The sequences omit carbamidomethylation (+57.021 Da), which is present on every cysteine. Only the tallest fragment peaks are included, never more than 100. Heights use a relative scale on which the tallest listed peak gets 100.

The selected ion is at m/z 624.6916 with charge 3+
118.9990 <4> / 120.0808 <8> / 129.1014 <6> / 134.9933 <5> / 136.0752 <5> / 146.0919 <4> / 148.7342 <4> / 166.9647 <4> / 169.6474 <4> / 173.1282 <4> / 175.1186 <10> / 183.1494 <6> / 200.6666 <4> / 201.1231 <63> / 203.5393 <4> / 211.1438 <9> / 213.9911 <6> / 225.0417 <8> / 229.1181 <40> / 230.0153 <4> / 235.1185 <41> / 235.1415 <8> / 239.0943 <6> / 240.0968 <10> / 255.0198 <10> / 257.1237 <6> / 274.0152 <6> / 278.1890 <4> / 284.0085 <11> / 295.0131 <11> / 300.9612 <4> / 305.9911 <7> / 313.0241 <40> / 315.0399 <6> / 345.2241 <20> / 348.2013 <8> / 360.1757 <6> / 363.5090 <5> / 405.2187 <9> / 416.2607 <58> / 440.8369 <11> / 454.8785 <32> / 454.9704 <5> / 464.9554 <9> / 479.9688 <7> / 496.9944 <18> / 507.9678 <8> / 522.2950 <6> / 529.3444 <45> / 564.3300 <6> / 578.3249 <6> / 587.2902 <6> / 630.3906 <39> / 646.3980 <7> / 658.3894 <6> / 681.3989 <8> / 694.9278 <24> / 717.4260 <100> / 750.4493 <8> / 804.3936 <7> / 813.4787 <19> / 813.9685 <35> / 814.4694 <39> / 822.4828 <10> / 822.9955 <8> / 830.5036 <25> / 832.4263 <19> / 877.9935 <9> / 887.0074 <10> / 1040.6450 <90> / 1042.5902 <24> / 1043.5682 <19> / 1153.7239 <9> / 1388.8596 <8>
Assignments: y7 (717.4260); y10 (1040.6450); a2 (201.1231); y4 (416.2607); y5 (529.3444); int. PH (235.1185); b2 (229.1181); y15-NH3^2+i (814.4694); y6 (630.3906); y15-NH3^2 (813.9685); y8 (830.5036); y3 (345.2241); b7 (832.4263); y8-NH3 (813.4787); y16^2 (887.0074); y15^2 (822.4828); y1 (175.1186); y11 (1153.7239); y16-H2O^2 (877.9935); int. LP (211.1438); int. PHL (348.2013); b6^2 (360.1757); int. LP-CO (183.1494); int. QQ (257.1237); b10^2 (578.3249)
ID: VEQQPHLPLLSTLAGIR
Probability: 99%
Modified residues: none
Molecular formula: C84H142N24O24
Precursor mass error: -5.3 ppm
Matched intensity: 62%
From protein: Epithelial sodium channel subunit delta (SCNN1D, P51172)
Residues: 474-490
Species: Homo sapiens
Stretches of unproven order: Q3-H6, P8-L9, G15-I16

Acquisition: This sample is of Homo sapiens origin. The proteins had been digested by trypsin. The fragmentation method was HCD.